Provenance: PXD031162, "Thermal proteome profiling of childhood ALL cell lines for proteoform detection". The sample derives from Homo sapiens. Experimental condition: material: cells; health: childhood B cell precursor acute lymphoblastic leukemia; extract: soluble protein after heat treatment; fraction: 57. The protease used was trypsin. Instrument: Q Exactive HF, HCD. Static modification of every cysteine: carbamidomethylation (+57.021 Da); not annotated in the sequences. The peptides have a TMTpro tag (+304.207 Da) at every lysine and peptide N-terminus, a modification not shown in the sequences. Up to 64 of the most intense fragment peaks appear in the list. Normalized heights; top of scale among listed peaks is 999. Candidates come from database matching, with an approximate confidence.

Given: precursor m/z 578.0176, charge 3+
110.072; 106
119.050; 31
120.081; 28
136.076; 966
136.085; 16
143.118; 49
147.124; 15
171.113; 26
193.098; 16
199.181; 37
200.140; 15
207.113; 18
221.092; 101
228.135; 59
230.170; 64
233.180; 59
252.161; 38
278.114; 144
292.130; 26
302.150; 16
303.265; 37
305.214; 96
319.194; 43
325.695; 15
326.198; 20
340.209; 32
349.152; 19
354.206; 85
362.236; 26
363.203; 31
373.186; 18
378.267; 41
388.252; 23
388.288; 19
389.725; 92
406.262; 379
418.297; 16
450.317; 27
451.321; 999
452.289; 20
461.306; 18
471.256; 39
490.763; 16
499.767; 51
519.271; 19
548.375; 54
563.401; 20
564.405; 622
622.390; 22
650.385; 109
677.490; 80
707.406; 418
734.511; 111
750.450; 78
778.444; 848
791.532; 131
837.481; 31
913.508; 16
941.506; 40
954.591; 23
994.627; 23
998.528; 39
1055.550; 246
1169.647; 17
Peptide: TPFGAYGGLLK
Confidence: very strong, 99%
Molecular formula: C70[13C]14H132N14[15N]4O20; Share of listed intensity explained: 83%; Cleavages seen: 9 of 10; Source protein: 3-ketoacyl-CoA thiolase, mitochondrial (ACAA2, P42765); Protein positions: 15-25; Organism: Homo sapiens; Neutral mass: 1731.031 Da
Ion assignments: 451.321 -> y1 +K; 564.405 -> y2 +L; 677.490 -> y3 +L; 734.511 -> y4 +G; 791.532 -> y5 +G; 954.591 -> y6 +Y; 406.262 -> b1 +T; 650.385 -> b3 +PF; 707.406 -> b4 +G; 778.444 -> b5 +A; 941.506 -> b6 +Y; 998.528 -> b7 +G; 1055.550 -> b8 +G; 378.267 -> a1; 622.390 -> a3; 750.450 -> a5; 913.508 -> a6; 143.118 -> internal GL-CO; 171.113 -> internal GL; 193.098 -> internal YG-CO; 221.092 -> internal YG; 228.135 -> internal GGL; 278.114 -> internal YGG; 292.130 -> internal GAY; 302.150 -> internal PFG; 349.152 -> internal GAYG; 373.186 -> internal PFGA; 120.081 -> immonium F; 136.076 -> immonium Y; 305.214 -> whole tag